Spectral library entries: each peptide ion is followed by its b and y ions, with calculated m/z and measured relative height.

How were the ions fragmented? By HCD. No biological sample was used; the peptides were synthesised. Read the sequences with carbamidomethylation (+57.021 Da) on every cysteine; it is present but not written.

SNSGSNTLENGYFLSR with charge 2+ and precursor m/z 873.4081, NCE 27
175.119 10 y1
202.082 22 b2
262.151 30 y2
289.114 9 b3
346.136 3 b4
375.235 29 y3
433.168 4 b5
522.303 39 y4
549.783 2 y9^2
685.367 9 y5
742.388 39 y6
761.342 3 b8
772.871 11 y14^2
856.431 75 y7
890.385 3 b9
985.474 100 y8
1098.558 62 y9
1199.605 41 y10
1313.648 27 y11
1400.680 16 y12
1457.702 21 y13
1544.734 10 y14

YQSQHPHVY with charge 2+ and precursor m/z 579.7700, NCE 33
182.081 21 y1
281.150 15 y2
292.129 55 b2
379.161 6 b3
418.208 31 y3
434.209 6 y7^2
439.699 22 b7^2
489.233 18 b8^2
498.238 10 y8^2
515.261 100 y4
644.279 14 b5
652.320 16 y5
867.411 93 y7
878.390 16 b7
995.469 7 y8

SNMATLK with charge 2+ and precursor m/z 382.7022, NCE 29
147.113 81 y1
202.082 100 b2
260.197 56 y2
282.165 1 y5^2
333.123 6 b3
361.245 76 y3
432.282 84 y4
563.322 100 y5
677.365 22 y6

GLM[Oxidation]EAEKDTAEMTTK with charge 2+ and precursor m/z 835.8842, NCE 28
147.113 26 y1
171.113 34 b2
248.160 88 y2
318.148 37 b3
349.208 82 y3
447.191 29 b4
480.249 63 y4
647.271 34 b6
680.328 35 y6
750.831 100 y13^2
781.376 45 y7
896.403 68 y8
1024.498 64 y9
1153.541 92 y10
1191.520 34 b11
1224.578 47 y11

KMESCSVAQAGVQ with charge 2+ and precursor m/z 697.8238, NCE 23
147.076 100 y1
246.145 19 y2
260.143 2 b2
303.166 13 y3
374.203 23 y4
389.185 9 b3
411.678 2 b7^2
447.196 8 b8^2
476.217 5 b4
502.262 11 y5
511.226 19 b9^2
546.744 38 b10^2
573.299 16 y6
575.255 97 b11^2
624.789 40 b12^2
636.248 9 b5
672.367 2 y7
723.280 8 b6
822.348 45 b7
893.386 35 b8
919.430 2 y9
1006.462 1 y10
1021.444 55 b9
1092.481 51 b10
1135.505 2 y11
1149.503 97 b11
1248.571 86 b12

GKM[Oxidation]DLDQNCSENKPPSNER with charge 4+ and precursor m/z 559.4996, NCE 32
175.119 8 y1
186.124 9 b2
338.652 9 b6^2
350.175 25 y6^2
414.222 7 y7^2
418.204 4 y3
439.867 8 y11^3
448.186 9 b4
471.244 14 y8^2
505.237 7 y4
535.765 19 y9^2
539.718 6 b9^2
561.270 16 b5
579.281 47 y10^2
602.289 38 y5
659.296 40 y11^2
676.297 18 b6
699.342 100 y6
716.318 23 y12^2

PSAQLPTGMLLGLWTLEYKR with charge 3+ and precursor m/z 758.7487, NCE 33
175.119 38 y1
185.092 18 b2
256.129 19 b3
384.188 66 b4
466.277 17 y3
497.272 45 b5
498.269 23 y7^2
595.320 26 y4
696.406 15 y11^2
708.404 35 y5
752.394 22 b8
809.452 76 y6
883.434 59 b9
889.487 81 y15^2
995.531 89 y7
996.518 80 b10
1045.577 20 y18^2
1109.602 20 b11
1165.636 91 y9
1166.624 100 b12
1278.720 41 y10
1279.708 32 b13

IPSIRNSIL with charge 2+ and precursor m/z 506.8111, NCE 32
132.102 21 y1
211.144 9 b2
245.186 3 y2
298.176 1 b3
384.722 25 b7^2
441.264 4 b8^2
450.269 81 y8^2
567.361 1 b5
602.362 8 y5
715.446 14 y6
768.436 45 b7
802.478 85 y7
881.520 9 b8
899.531 100 y8

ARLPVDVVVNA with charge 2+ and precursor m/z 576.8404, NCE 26
204.098 44 y2
228.146 1 b2
303.166 17 y3
326.692 3 b6^2
341.230 2 b3
376.227 31 b7^2
402.235 3 y4
425.761 39 b8^2
475.295 12 b9^2
501.303 1 y5
532.317 2 b10^2
537.351 4 b5
652.378 21 b6
751.446 67 b7
812.451 1 y8
850.515 100 b8
925.535 1 y9
949.583 62 b9
1063.626 1 b10

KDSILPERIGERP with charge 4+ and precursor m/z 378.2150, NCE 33
116.071 29 y1
244.129 15 b2
272.172 4 y2
318.510 7 y8^3
331.161 4 b3
364.214 6 y6^2
428.735 24 y7^2
444.245 17 b4
458.236 5 y4
477.262 100 y8^2
533.804 2 y9^2
571.320 5 y5

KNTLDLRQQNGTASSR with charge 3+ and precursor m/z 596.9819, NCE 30
175.119 10 y1
243.145 4 b2
286.656 32 b5^2
420.220 3 y4
457.277 2 b4
552.779 3 y10^2
572.304 85 b5
578.289 3 y6
609.321 78 y11^2
666.834 21 y12^2
685.388 3 b6
692.332 6 y7
723.376 15 y13^2
773.900 51 y14^2
830.922 100 y15^2

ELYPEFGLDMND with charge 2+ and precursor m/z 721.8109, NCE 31
134.045 14 y1
243.134 100 b2
248.088 75 y2
379.128 11 y3
406.197 15 b3
494.155 14 y4
607.239 37 y5
779.361 11 b6
811.329 11 y7
836.383 21 b7
949.467 11 b8
1037.424 34 y9
1064.494 9 b9

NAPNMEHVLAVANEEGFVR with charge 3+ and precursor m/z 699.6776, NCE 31
175.119 27 y1
186.087 64 b2
274.187 5 y2
283.140 4 b3
421.256 9 y3
478.277 52 y4
539.261 12 b10^2
607.320 58 y5
624.314 3 b12^2
681.335 14 b13^2
720.883 6 y13^2
736.362 40 y6
850.405 75 y7
850.925 6 y15^2
907.946 6 y16^2
921.442 100 y8
956.473 81 y17^2
1006.477 5 b9
1020.511 36 y9
1077.515 18 b10
1091.548 49 y10
1204.632 49 y11
1303.700 11 y12
1440.759 4 y13

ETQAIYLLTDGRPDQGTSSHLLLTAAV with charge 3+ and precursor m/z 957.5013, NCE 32
118.086 18 y1
189.123 32 y2
231.098 8 b2
260.160 6 y3
359.156 46 b3
361.208 6 y4
430.193 100 b4
474.292 4 y5
543.277 28 b5
706.341 15 b6
819.425 24 b7
861.960 7 y17^2
919.474 15 y18^2
932.509 15 b8
969.998 11 y19^2
1026.540 70 y20^2
1083.082 30 y21^2
1086.022 4 b20^2
1142.564 8 b21^2
1164.613 24 y22^2
1199.106 12 b22^2
1221.155 4 y23^2
1256.674 8 y24^2
1320.703 4 y25^2
1361.706 5 b12
1509.791 6 y15